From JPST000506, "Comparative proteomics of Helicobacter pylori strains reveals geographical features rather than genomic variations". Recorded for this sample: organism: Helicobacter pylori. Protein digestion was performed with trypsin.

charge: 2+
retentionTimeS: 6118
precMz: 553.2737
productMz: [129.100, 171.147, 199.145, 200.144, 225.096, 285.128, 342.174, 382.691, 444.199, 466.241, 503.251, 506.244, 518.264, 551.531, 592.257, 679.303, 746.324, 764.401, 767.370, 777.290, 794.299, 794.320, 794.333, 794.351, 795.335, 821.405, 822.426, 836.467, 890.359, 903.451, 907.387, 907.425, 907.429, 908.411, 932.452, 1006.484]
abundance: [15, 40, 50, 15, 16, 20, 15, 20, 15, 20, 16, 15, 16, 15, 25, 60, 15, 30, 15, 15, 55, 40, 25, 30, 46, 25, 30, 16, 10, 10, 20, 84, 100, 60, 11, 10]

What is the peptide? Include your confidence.
VVIN(deam)SENSSR
ID confidence: 99%

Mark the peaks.
m/z 171.15: a2
m/z 199.15: b2
m/z 679.30: y6
m/z 794.33: y7
m/z 907.43: y8
m/z 1006.48: y9

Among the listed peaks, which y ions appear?
y6, y7, y8 and y9.

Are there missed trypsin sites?
No missed cleavages.

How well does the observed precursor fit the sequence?
Calculated m/z 553.2778 implies an error of -7.5 ppm.